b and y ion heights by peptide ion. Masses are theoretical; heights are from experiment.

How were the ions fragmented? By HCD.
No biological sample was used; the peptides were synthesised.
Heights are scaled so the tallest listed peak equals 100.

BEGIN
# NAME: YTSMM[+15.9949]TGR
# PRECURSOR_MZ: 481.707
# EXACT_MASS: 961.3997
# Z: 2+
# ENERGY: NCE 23
peak_mz | norm. int. | ion
:--- | :--- | :---
232.14 | 3 | y2
265.12 | 39 | b2
333.19 | 6 | y3
349.65 | 14 | y6++
352.15 | 2 | b3
400.18 | 9 | y7++
480.22 | 7 | y4
611.26 | 13 | y5
630.23 | 1 | b5
698.30 | 100 | y6
799.34 | 23 | y7
END

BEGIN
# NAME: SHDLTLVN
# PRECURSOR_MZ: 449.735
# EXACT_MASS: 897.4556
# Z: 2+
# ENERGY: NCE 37
peak_mz | norm. int. | ion
:--- | :--- | :---
133.06 | 100 | y1
225.10 | 44 | b2
232.13 | 8 | y2
340.13 | 49 | b3
453.21 | 20 | b4
554.26 | 21 | b5
667.34 | 9 | b6
END

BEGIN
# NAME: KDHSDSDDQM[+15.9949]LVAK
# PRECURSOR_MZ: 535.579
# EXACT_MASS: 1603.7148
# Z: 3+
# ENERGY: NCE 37
peak_mz | norm. int. | ion
:--- | :--- | :---
147.11 | 55 | y1
191.10 | 2 | b3++
218.15 | 100 | y2
234.61 | 2 | b4++
244.13 | 7 | b2
292.13 | 14 | b5++
317.22 | 38 | y3
335.64 | 9 | b6++
381.19 | 20 | b3
393.16 | 18 | b7++
430.30 | 33 | y4
450.67 | 30 | b8++
468.22 | 6 | b4
514.70 | 26 | b9++
577.34 | 22 | y5
583.25 | 12 | b5
588.22 | 18 | b10++
644.76 | 2 | b11++
670.28 | 6 | b6
705.40 | 6 | y6
785.31 | 12 | b7
820.42 | 5 | y7
900.33 | 14 | b8
935.45 | 2 | y8
1028.39 | 7 | b9
1175.43 | 2 | b10
END

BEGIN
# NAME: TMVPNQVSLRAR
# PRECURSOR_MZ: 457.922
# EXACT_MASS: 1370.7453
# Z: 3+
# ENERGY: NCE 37
peak_mz | norm. int. | ion
:--- | :--- | :---
175.12 | 16 | y1
233.10 | 35 | b2
246.16 | 5 | y2
351.22 | 2 | y6++
415.25 | 8 | y7++
472.28 | 22 | y8++
520.80 | 100 | y9++
570.34 | 22 | y10++
602.37 | 7 | y5
635.86 | 4 | y11++
701.44 | 5 | y6
829.50 | 3 | y7
943.54 | 4 | y8
END

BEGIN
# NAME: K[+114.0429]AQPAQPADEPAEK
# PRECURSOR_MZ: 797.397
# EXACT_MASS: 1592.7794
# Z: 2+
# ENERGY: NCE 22
peak_mz | norm. int. | ion
:--- | :--- | :---
147.11 | 3 | y1
276.16 | 2 | y2
314.18 | 21 | b2
442.24 | 86 | b3
444.25 | 18 | y4
539.29 | 2 | b4
573.29 | 18 | y5
610.33 | 10 | b5
640.81 | 18 | y12++
688.31 | 4 | y6
724.34 | 4 | b13++
738.39 | 54 | b6
856.40 | 69 | y8
906.48 | 2 | b8
984.46 | 8 | y9
1021.51 | 15 | b9
1055.50 | 3 | y10
1150.55 | 17 | b10
1152.55 | 100 | y11
1280.61 | 18 | y12
1318.64 | 2 | b12
1351.65 | 2 | y13
1447.68 | 3 | b13
END

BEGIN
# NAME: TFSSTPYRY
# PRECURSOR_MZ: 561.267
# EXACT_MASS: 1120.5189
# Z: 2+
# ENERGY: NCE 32
peak_mz | norm. int. | ion
:--- | :--- | :---
182.08 | 2 | y1
249.12 | 23 | b2
299.65 | 3 | y4++
336.16 | 4 | b3
338.18 | 2 | y2
501.25 | 2 | y3
598.30 | 39 | y4
699.35 | 11 | y5
786.38 | 22 | y6
873.41 | 100 | y7
1020.48 | 3 | y8
END

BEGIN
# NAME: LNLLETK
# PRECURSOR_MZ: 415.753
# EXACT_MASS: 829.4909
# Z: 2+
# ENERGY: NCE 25
peak_mz | norm. int. | ion
:--- | :--- | :---
147.11 | 8 | y1
228.13 | 72 | b2
248.16 | 38 | y2
302.19 | 2 | y5++
341.22 | 14 | b3
377.20 | 30 | y3
490.29 | 50 | y4
603.37 | 100 | y5
717.41 | 82 | y6
END

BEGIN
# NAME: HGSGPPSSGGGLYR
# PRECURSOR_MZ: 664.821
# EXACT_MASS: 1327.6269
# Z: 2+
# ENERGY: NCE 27
peak_mz | norm. int. | ion
:--- | :--- | :---
175.12 | 11 | y1
195.09 | 100 | b2
282.12 | 26 | b3
339.14 | 30 | b4
436.19 | 7 | b5
495.75 | 20 | y10++
524.26 | 3 | y11++
596.29 | 14 | y13++
620.28 | 3 | b7
622.33 | 6 | y6
707.31 | 4 | b8
709.36 | 8 | y7
796.39 | 5 | y8
878.38 | 3 | b11
893.45 | 21 | y9
990.50 | 38 | y10
1047.52 | 42 | y11
1134.55 | 81 | y12
1154.52 | 5 | b13
1191.58 | 62 | y13
END

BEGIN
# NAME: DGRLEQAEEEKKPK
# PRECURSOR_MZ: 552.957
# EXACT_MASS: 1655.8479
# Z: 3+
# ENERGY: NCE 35
peak_mz | norm. int. | ion
:--- | :--- | :---
147.11 | 16 | y1
173.06 | 2 | b2
244.17 | 96 | y2
250.68 | 12 | y4++
286.15 | 16 | b5++
315.20 | 11 | y5++
329.16 | 20 | b3
350.17 | 49 | b6++
372.26 | 40 | y3
379.72 | 16 | y6++
385.69 | 27 | b7++
442.24 | 16 | b4
444.25 | 14 | y7++
450.21 | 10 | b8++
479.76 | 19 | y8++
500.36 | 32 | y4
514.74 | 3 | b9++
543.79 | 5 | y9++
571.28 | 100 | b5
608.31 | 6 | y10++
629.40 | 37 | y5
643.30 | 1 | b11++
664.86 | 6 | y11++
699.34 | 94 | b6
707.35 | 44 | b12++
755.88 | 10 | b13++
758.44 | 58 | y6
770.38 | 74 | b7
887.48 | 29 | y7
899.42 | 36 | b8
958.52 | 15 | y8
1028.46 | 17 | b9
1086.58 | 2 | y9
1157.51 | 16 | b10
1285.60 | 3 | b11
END

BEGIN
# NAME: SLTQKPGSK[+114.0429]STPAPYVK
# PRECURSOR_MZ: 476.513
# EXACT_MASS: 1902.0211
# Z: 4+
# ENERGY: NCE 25
peak_mz | norm. int. | ion
:--- | :--- | :---
147.11 | 5 | y1
201.12 | 43 | b2
246.18 | 9 | y2
253.65 | 23 | y4++
302.17 | 4 | b3
337.70 | 41 | y6++
388.22 | 3 | y7++
409.24 | 7 | y3
410.55 | 1 | b11+++
430.23 | 2 | b4
442.91 | 1 | b12+++
449.24 | 2 | y12+++
506.30 | 100 | y4
534.63 | 3 | y14+++
552.81 | 2 | y9++
558.32 | 2 | b5
564.80 | 1 | b10++
568.31 | 72 | y15+++
577.33 | 11 | y5
596.32 | 1 | y10++
606.00 | 2 | y16+++
615.33 | 4 | b11++
673.36 | 22 | y12++
674.39 | 67 | y6
699.37 | 5 | b13++
737.41 | 21 | y13++
775.43 | 4 | y7
801.44 | 4 | y14++
862.47 | 5 | y8
END

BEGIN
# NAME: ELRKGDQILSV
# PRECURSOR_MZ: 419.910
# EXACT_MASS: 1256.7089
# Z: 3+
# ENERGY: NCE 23
peak_mz | norm. int. | ion
:--- | :--- | :---
118.09 | 80 | y1
205.12 | 100 | y2
243.13 | 4 | b2
318.20 | 2 | y3
350.19 | 3 | b6++
399.24 | 8 | b3
470.76 | 74 | b8++
527.31 | 67 | b9++
570.82 | 84 | b10++
699.38 | 5 | b6
827.44 | 7 | b7
940.52 | 13 | b8
END

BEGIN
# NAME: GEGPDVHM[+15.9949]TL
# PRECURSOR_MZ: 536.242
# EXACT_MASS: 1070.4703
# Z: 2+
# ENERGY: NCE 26
peak_mz | norm. int. | ion
:--- | :--- | :---
132.10 | 6 | y1
187.07 | 32 | b2
233.15 | 6 | y2
244.09 | 10 | b3
380.18 | 4 | y3
414.70 | 32 | y7++
443.21 | 100 | y8++
456.17 | 3 | b5
470.70 | 6 | b9++
507.73 | 4 | y9++
517.24 | 18 | y4
555.24 | 3 | b6
616.31 | 9 | y5
692.30 | 2 | b7
731.34 | 9 | y6
828.39 | 17 | y7
839.34 | 4 | b8
885.41 | 60 | y8
940.38 | 3 | b9
END

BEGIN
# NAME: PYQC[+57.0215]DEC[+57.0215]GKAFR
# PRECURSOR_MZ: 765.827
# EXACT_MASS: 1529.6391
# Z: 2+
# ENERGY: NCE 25
peak_mz | norm. int. | ion
:--- | :--- | :---
175.12 | 20 | y1
261.12 | 20 | b2
389.18 | 40 | b3
393.22 | 20 | y3
635.77 | 80 | y10++
664.24 | 60 | b5
717.30 | 100 | y11++
738.37 | 40 | y6
867.41 | 60 | y7
982.44 | 40 | y8
1142.47 | 80 | y9
1270.53 | 60 | y10
END